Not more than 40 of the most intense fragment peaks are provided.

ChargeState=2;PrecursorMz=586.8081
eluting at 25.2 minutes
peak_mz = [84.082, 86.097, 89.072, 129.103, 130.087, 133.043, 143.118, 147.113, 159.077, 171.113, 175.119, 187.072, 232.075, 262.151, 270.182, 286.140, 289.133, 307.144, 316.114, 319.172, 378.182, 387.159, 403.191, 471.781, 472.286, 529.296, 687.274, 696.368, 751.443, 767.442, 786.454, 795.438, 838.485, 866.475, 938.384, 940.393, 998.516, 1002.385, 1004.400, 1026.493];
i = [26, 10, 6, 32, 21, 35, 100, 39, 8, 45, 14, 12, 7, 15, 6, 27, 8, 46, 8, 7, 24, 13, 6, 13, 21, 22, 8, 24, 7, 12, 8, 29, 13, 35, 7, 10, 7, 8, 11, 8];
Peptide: DDRPVLVAC[Carbamidomethyl]K - 99%
Mods: carbamidomethylation on C9
Elemental formula: C49H85N15O16S
Calculated monoisotopic mass: 1171.6019 Da
Precursor mass error: -0.3 ppm
Matched intensity: 54%
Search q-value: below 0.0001
Protein match: Transketolase (Pden_1275, A1B1I6)
Measured neutral mass: 1171.602 Da
Peak identities: 84.08 -> imm(K-NH3), 86.10 -> imm(L/I), 129.10 -> y1-H2O, 130.09 -> y1-NH3, 133.04 -> imm(C(cam)), 147.11 -> y1, 289.13 -> y2-H2O, 307.14 -> y2, 378.18 -> y3, 387.16 -> b3, 471.78 -> y8(2+), 529.30 -> y9(2+), 696.37 -> b6, 767.44 -> a7, 786.45 -> y7, 795.44 -> b7, 838.49 -> a8, 866.48 -> b8

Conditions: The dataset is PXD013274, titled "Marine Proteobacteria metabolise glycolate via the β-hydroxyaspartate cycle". Source species: Paracoccus denitrificans PD1222. The study asks how marine Proteobacteria assimilate glyoxylate derived from glycolate, and proposes the β-hydroxyaspartate cycle. The proteome of Paracoccus denitrificans grown on glycolate was compared with growth on succinate, with four replicate cultures per carbon source. Experimental condition: strain: PD1222; material: cells; time: mid-exponential phase; extract: SDS lysate, tryptic peptides (SP3). The proteins underwent trypsin digestion. Instrument | Q Exactive.